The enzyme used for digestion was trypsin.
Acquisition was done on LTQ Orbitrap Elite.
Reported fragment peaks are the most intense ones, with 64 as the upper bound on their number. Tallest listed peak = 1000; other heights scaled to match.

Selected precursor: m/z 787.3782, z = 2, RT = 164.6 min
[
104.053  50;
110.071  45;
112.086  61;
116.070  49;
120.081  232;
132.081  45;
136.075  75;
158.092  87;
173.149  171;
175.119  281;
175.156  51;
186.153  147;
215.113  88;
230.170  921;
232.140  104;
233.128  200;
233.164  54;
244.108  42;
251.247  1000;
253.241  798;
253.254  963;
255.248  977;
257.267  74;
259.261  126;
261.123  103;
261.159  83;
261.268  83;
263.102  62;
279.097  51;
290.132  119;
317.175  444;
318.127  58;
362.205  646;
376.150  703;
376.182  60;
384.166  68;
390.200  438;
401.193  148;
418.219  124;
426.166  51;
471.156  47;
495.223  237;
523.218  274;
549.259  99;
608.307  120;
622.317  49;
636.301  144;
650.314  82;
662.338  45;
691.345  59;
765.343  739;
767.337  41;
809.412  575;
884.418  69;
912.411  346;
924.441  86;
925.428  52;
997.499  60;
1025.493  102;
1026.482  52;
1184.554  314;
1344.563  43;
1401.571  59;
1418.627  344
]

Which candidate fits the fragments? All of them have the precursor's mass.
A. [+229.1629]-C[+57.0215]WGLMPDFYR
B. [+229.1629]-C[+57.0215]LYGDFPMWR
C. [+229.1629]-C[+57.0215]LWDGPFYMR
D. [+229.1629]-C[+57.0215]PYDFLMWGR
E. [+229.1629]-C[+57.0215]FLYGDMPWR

D fits best. Matched b and y ions: 3 for A, 3 for B, 3 for C, 13 for D and 3 for E.

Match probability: 99%
Assignments:
104.05	imm M
112.09	imm R-NH3
120.08	imm F
136.08	imm Y
158.09	y1-NH3
175.12	y1
215.11	y2-NH3
230.17	cleaved tag
232.14	y2
362.21	a1
376.15	internal PYD
390.20	b1
401.19	y3-NH3
418.22	y3
426.17	internal YDF
523.22	internal PYDF
549.26	y4
622.32	a3
636.30	internal PYDFL
650.31	b3
662.34	y5
765.34	b4
767.34	internal PYDFLM
809.41	y6
884.42	a5
912.41	b5
924.44	y7
997.50	a6
1025.49	b6
1184.55	y9